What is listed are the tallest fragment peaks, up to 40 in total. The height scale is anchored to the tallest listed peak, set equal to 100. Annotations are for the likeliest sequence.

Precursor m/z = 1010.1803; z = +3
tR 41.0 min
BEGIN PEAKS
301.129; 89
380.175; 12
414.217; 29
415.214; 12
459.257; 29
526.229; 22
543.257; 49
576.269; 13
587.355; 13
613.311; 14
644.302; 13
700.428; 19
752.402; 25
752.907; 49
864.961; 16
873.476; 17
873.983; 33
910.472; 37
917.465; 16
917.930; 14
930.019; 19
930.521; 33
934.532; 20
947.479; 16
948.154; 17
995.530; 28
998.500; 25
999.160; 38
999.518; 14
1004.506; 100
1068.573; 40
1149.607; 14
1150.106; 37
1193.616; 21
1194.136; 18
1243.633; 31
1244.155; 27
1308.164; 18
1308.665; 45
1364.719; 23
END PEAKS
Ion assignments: {"459.257": "y4", "587.355": "y5 +K", "700.428": "y6 +I", "934.532": "y8 +SF", "752.402": "y13²⁺", "873.476": "y15²⁺ +NK", "930.019": "y16²⁺ +I", "1149.607": "y19²⁺ +YFE", "1243.633": "y21²⁺ +TS", "1308.164": "y22²⁺ +E", "1364.719": "y23²⁺ +I", "948.154": "y24³⁺ +N", "301.129": "b2 +WN", "414.217": "b3 +I", "543.257": "b4 +E", "644.302": "b5 +T", "864.961": "y15-NH3²⁺", "526.229": "b4-NH3", "917.930": "b15-H2O²⁺", "1004.506": "prec-NH3³⁺", "873.983": "y15²⁺ M+1", "930.521": "y16²⁺ M+1", "1150.106": "y19²⁺ M+1", "1308.665": "y22²⁺ M+1"}
ID: WNIETSYFEINKPETIESFIKPNTK - near certain, 99%
Molecular formula: C140H210N32O43
Calculated monoisotopic mass: 3027.5230 Da
Share of listed intensity explained: 66%
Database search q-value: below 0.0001
Source protein: O-succinylhomoserine sulfhydrylase (metZ, A0AAC9D0M1)
Position in protein: 125-149

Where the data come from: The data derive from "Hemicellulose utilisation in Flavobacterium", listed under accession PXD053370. The specimen is from Flavobacterium sp. F52. Recorded for this sample: strain: DSM2064 (UW101); material: whole cells; medium: minimal A medium with xyloglucan. Digestion: trypsin. Acquisition was done on Orbitrap Fusion.